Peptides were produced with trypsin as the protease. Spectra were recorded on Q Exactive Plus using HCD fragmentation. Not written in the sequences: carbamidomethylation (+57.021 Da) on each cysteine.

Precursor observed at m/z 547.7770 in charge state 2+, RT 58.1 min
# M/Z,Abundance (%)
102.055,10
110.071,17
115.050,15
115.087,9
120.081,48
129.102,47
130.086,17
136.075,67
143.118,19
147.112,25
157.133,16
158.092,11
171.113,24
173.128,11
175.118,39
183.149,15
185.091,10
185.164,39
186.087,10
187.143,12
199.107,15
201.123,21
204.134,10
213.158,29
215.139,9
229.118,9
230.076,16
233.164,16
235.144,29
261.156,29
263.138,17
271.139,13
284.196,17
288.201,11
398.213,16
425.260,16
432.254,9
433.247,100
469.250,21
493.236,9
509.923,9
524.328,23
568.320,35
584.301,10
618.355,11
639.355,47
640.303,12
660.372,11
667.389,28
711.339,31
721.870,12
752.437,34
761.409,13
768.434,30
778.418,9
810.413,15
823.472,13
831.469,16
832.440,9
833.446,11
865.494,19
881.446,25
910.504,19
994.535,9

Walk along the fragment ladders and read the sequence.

Precursor record: m/z 547.7770 | charge 2+ | neutral mass 1093.539 Da.

y series, read from the C-terminus, beginning at water plus a proton (19.018):
y1 147.112: +128.094 = K
y2 204.134: +57.022 = G
y3 261.156: +57.022 = G
y4 398.213: +137.057 = H
y5 469.250: +71.037 = A
y6 568.320: +99.070 = V
y7 667.389: +99.069 = V
y8 768.434: +101.045 = T
y9 865.494: +97.060 = P
Taking the last y ion from MH+ leaves 229.05 = a mass that would fit D + N

b series, read from the N-terminus, starting from a proton (1.007):
b 115.050: +114.043 = a mass that would fit N, or G + G
b 230.076: +115.026 = D

The steps fix <114.043>DPTVVAHGGK, where a mass stands for residues that they leave open.

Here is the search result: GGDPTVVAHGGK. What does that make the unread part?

114.043 = GG (calculated 114.043)
Its calculated mass is 1093.552 Da, and the precursor gives 1093.539.

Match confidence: 90%
Peak identities: 147.112 y_1, 204.134 y_2, 261.156 y_3, 398.213 y_4, 469.250 y_5, 568.320 y_6, 667.389 y_7, 768.434 y_8, 865.494 y_9, 433.247 y_9^2, 115.050 b_2, 230.076 b_3, 129.102 y_1-H2O, 130.086 y_1-NH3, 110.071 immonium H